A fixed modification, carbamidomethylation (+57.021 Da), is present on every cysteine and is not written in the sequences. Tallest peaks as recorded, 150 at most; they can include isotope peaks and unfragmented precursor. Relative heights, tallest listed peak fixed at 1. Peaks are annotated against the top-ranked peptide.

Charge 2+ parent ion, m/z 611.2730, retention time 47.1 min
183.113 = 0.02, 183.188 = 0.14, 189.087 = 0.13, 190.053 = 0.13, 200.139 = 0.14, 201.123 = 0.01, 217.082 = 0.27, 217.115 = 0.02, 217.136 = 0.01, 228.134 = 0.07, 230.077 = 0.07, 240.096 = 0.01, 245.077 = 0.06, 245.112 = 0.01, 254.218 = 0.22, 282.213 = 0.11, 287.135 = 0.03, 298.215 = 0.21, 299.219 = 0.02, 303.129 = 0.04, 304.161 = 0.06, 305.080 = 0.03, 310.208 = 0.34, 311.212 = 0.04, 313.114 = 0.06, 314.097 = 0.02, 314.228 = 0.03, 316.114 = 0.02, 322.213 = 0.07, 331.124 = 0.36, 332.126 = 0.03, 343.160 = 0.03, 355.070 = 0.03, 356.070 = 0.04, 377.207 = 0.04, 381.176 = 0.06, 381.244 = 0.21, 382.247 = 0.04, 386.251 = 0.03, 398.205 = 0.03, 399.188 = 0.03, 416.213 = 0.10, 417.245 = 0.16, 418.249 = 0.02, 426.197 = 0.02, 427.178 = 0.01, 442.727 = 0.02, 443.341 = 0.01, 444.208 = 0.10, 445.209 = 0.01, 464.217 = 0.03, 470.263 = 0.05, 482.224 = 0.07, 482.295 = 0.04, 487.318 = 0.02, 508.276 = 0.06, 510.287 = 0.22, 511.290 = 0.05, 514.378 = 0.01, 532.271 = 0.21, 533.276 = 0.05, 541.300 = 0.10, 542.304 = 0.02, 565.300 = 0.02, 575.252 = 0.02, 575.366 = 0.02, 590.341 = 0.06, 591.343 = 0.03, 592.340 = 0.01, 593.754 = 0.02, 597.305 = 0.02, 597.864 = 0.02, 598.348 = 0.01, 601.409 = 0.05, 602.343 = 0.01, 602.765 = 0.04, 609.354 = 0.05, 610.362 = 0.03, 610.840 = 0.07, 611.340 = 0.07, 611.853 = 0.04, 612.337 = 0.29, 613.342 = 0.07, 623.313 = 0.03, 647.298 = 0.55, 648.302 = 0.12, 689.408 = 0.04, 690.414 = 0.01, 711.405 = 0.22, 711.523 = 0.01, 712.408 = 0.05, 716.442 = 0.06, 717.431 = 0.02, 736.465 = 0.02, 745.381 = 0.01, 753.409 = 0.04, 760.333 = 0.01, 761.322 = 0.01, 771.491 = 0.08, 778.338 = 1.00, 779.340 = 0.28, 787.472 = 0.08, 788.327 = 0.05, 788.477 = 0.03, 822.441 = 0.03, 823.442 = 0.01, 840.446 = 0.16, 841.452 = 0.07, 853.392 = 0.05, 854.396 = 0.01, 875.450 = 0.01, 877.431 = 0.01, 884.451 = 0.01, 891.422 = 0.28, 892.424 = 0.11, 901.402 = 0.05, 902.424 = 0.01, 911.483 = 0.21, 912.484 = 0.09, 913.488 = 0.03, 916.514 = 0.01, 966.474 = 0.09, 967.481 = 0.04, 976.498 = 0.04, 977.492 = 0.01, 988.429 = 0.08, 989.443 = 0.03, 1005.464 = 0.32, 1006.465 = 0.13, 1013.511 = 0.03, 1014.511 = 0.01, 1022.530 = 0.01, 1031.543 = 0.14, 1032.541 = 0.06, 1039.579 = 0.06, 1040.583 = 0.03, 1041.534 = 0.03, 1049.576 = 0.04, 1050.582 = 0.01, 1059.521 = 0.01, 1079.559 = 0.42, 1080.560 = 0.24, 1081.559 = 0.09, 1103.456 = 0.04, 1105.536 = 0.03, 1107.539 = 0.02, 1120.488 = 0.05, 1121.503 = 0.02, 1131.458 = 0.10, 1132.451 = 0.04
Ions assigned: 304.16 (y(2) +ER), 417.25 (y(3) +I), 532.27 (y(4) +D), 647.30 (y(5) +D), 778.34 (y(6) +M), 891.42 (y(7) +L), 1005.46 (y(8) +N), 1120.49 (y(9) +D), 217.08 (b(2) +TD), 331.12 (b(3) +N), 444.21 (b(4) +L), 575.25 (b(5) +M), 287.14 (y(2)-NH3), 760.33 (y(6)-H2O), 988.43 (y(8)-NH3), 1103.46 (y(9)-NH3), 313.11 (b(3)-H2O), 314.10 (b(3)-NH3), 426.20 (b(4)-H2O), 427.18 (b(4)-NH3), 189.09 (a(2)), 303.13 (a(3)), 416.21 (a(4)), 602.77 (p-NH3²⁺), 200.14 (int. NL-CO), 228.13 (int. NL), 230.08 (int. DN), 343.16 (int. DNL), 332.13 (b(3) iso1), 418.25 (y(3) iso1), 445.21 (b(4) iso1), 533.28 (y(4) iso1), 648.30 (y(5) iso1), 779.34 (y(6) iso1), 892.42 (y(7) iso1), 1006.47 (y(8) iso1)
First choice: TDNLMDDIER
Estimated probability: 0.99
Calculated monoisotopic mass: 1220.5343 Da
Mass error: -2.3 ppm
Share of listed intensity explained: 42%
Protein: T-complex protein 1 subunit theta (CCT8, P50990)
Location: 381-390
Species: Homo sapiens
Residues whose order the peaks leave open: E9-R10

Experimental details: This one is from Homo sapiens. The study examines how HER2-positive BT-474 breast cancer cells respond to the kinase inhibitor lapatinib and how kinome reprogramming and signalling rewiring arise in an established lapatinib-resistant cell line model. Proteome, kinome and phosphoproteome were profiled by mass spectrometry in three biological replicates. The sample: strain: BT-474; material: cultured breast cancer cells; extract: full proteome, hydrophilic strong anion exchange fractionation; fraction: 17. Fragmented by HCD.